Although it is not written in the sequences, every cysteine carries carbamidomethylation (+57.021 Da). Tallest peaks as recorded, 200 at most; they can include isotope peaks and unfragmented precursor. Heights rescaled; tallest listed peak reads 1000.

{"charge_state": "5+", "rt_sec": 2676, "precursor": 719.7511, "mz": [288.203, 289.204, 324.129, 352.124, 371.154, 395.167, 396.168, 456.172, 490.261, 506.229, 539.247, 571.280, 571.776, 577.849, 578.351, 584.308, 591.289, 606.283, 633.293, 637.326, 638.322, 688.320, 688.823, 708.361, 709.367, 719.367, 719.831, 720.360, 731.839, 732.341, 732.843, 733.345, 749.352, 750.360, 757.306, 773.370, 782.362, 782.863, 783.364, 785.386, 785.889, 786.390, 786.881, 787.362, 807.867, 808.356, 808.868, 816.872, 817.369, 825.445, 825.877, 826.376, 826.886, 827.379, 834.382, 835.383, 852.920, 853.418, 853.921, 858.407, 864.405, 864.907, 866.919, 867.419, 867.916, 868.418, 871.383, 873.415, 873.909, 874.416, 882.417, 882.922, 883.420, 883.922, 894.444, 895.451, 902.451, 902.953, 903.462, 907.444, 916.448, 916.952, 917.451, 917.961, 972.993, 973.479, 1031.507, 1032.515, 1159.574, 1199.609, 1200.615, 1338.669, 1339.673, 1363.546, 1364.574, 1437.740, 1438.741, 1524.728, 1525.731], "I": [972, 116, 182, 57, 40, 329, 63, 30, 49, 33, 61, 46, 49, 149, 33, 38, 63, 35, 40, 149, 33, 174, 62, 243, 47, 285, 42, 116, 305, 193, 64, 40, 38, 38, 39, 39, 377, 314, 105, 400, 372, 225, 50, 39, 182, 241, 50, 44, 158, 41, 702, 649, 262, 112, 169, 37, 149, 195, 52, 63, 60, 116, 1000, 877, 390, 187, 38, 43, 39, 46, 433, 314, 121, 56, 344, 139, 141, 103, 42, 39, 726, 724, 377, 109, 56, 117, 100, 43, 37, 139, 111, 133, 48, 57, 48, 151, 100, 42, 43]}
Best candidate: AHDAPVTGLSLHPTGDYVLSTSTDQHWAFSDIR
Match probability: 0.99
Close rivals: none
Modified residues: none | Calculated mass: 3593.7175 Da | Precursor error: +0.4 ppm | Intensity explained: 76% | Bond coverage: 19 of 32 | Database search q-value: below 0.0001 | Source protein: Pre-mRNA-processing factor 19 (NEZAVI_LOCUS12453, A0A9P0MQX8) | Protein's organism: Nezara viridula | Measured neutral mass: 3593.719 Da
Annotated peaks: 288.203 is y2 | 289.204 is y2 M+1 | 324.129 is b3 | 371.154 is internal-PTGD | 395.167 is b4 | 396.168 is b4 M+1 | 490.261 is y4 | 571.280 is y9-H2O++ | 571.776 is y9-NH3++ | 591.289 is b6 | 637.326 is y5 | 688.320 is y11++ | 688.823 is y11++ M+1 | 708.361 is y6 | 709.367 is y6 M+1 | 731.839 is y12++ | 732.341 is y12++ M+1 | 732.843 is y12++ M+2 | 733.345 is y12++ M+3 | 749.352 is b8 | 782.362 is y13++ | 782.863 is y13++ M+1 | 783.364 is y13++ M+2 | 785.386 is b16++ | 785.889 is b16++ M+1 | 786.390 is b16++ M+2 | 816.872 is y14-H2O++ | 817.369 is y14-NH3++ | 825.877 is y14++ | 826.376 is y14++ M+1 | 866.919 is b17++ | 867.419 is b17++ M+1 | 867.916 is b17++ M+2 | 868.418 is b17++ M+3 | 873.415 is y15-H2O++ | 873.909 is y15-H2O++ M+1 | 874.416 is y15-H2O++ M+2 | 882.417 is y15++ | 882.922 is y15++ M+1 | 883.420 is y15++ M+2 | 883.922 is y15++ M+3 | 894.444 is y7 | 895.451 is y7 M+1 | 907.444 is b18-H2O++ | 916.448 is b18++ | 916.952 is b18++ M+1 | 917.451 is b18++ M+2 | 972.993 is b19++ | 1031.507 is y8 | 1032.515 is y8 M+1 | 1159.574 is y9 | 1199.609 is b12 | 1200.615 is b12 M+1

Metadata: Taxonomy: Nezara viridula. Sample details: material: salivary glands; sex and stage: mature female; extract: soluble protein extract, trypsin digest. The protease used was trypsin. Instrument: Q Exactive Plus.